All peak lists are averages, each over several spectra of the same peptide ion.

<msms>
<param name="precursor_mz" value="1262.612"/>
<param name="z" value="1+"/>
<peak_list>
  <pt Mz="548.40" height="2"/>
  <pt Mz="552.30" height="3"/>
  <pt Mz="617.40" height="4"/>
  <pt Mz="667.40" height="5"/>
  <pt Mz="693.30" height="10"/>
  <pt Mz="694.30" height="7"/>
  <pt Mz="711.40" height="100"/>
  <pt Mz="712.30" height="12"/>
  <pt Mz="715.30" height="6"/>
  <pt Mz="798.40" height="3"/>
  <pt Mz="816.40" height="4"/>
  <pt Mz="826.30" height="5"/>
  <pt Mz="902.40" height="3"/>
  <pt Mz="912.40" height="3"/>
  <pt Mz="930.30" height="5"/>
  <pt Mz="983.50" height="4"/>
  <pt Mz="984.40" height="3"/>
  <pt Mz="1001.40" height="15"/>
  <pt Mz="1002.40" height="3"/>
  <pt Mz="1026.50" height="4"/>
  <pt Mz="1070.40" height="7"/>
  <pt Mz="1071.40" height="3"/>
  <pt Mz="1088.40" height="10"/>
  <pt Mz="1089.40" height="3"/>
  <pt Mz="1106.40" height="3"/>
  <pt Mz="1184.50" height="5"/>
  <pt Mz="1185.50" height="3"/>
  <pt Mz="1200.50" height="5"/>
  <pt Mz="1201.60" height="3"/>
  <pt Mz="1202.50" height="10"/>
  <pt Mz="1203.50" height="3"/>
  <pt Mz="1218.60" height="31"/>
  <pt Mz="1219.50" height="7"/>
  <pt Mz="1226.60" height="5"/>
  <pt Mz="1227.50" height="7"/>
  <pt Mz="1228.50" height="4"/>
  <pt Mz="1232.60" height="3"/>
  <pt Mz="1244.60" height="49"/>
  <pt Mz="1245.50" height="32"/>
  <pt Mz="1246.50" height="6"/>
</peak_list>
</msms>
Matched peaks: 711.40 is y6 | 826.30 is y7 +D | 1001.40 is b9 | 1088.40 is b10 +S | 693.30 is y6-H2O | 912.40 is b8-H2O | 1070.40 is b10-H2O | 1244.60 is p-H2O | 712.30 is y6 M+1 | 1002.40 is b9 M+1 | 1071.40 is b10-H2O M+1 | 1089.40 is b10 M+1
Suggested sequence: VHVTDYTNASR
Est. probability: 0.99
Could also be: none
Chemical formula: C53H83N17O19
Share of listed intensity explained: 55%
From protein: Glycerol kinase (glpK, P0A6F3)
Protein positions: 179-189
Order not fixed by the main ion series: V1-T4, Y6-A9

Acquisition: The biological material was derived from Escherichia coli. Peptides were fragmented with CID. Fragment masses are of low resolution, good to about 0.5 m/z.